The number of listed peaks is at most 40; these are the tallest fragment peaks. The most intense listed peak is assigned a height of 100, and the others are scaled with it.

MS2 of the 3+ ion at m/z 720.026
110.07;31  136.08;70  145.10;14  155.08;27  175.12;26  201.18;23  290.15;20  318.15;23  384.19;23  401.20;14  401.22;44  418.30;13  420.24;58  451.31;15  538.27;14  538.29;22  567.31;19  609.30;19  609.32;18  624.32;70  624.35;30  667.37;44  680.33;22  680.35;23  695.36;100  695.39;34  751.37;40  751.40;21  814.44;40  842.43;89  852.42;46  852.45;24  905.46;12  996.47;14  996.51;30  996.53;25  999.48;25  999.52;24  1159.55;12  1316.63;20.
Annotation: y1 +R at 175.12, y3 +PE at 401.22, y4 +H at 538.27, y5 +A at 609.30, y6 +A at 680.35, y7 +A at 751.37, y8 +T at 852.42, y9 +F at 999.52, y12 +PGY at 1316.63, b1 +[+304.2054]-D at 420.24, b2 +F at 567.31, b3 +G at 624.32, b4 +A at 695.36, b5 +F at 842.43, b7 +PG at 996.51, b8 +Y at 1159.55, y3-NH3 at 384.19, a4 at 667.37, a5 at 814.44, imm H at 110.07, imm Y at 136.08
Peptide call: [+304.2054]-DFGAFPGYFTAAAHPER
Estimated probability: 99%
Modifications: an iTRAQ 8-plex tag on the N-terminus; Monoisotopic mass: 2157.0586 Da; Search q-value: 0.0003; Order not fixed by the main ion series: P6-G7, P15-E16

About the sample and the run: The biological material was derived from Arachis hypogaea. Proteolysis was carried out with trypsin. Source instrument: TripleTOF 5600.